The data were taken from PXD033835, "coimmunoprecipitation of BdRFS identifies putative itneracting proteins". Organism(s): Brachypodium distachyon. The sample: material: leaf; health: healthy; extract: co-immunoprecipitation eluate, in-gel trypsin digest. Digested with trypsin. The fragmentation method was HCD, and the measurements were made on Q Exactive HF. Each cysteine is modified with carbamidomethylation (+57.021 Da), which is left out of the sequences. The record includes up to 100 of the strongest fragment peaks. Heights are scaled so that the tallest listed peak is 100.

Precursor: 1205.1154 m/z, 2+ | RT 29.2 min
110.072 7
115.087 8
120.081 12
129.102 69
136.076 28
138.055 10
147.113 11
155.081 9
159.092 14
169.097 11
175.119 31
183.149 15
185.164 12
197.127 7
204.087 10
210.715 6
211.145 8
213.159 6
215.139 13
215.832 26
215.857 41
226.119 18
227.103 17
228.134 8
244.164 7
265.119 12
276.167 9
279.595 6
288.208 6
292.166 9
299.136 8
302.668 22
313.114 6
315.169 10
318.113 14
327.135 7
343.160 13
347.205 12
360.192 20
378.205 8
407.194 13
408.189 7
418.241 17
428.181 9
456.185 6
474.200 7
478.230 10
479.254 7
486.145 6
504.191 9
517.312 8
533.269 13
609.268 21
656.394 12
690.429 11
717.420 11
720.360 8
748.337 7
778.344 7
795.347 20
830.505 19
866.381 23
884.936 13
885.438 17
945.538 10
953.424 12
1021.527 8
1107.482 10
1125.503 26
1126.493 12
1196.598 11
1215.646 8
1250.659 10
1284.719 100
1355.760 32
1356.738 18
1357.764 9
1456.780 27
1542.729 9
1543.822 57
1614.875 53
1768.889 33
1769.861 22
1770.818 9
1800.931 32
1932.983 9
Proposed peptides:
1. YKDAMWASTAPIEDISLVAATR	near certain, 99%
Modified residues: none
Theoretical neutral mass: 2408.2046 Da
Explained intensity: 51%
Backbone bonds with an ion: 17 of 21
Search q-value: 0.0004
Protein match: Heme-binding protein 2 (LOC100845676, I1HD73)
Position in protein: 49-70
Protein's organism: Brachypodium distachyon
Order taken from the database: Y1-K2, P11-E13, S16-L17
Fragment ions: 136.076 [immonium Y], 159.092 [immonium W], 169.097 [internal-AP], 175.119 [y1+], 183.149 [internal-PI-CO], 185.164 [internal-LV-CO], 211.145 [internal-PI], 213.159 [internal-LV], 276.167 [y2+], 292.166 [b2+], 315.169 [internal-KDA], 318.113 [internal-DAM], 347.205 [y3+], 407.194 [b3+], 418.241 [y4+], 478.230 [b4+], 504.191 [internal-DAMW], 517.312 [y5+], 609.268 [b5+], 717.420 [y7+], 795.347 [b6+], 830.505 [y8+], 866.381 [b7+], 945.538 [y9+], 953.424 [b8+], 1107.482 [b10-H2O+], 1125.503 [b10+], 1196.598 [p-NH3++], 1284.719 [y12+], 1355.760 [y13+], 1456.780 [y14+], 1543.822 [y15+], 1614.875 [y16+], 1800.931 [y17+]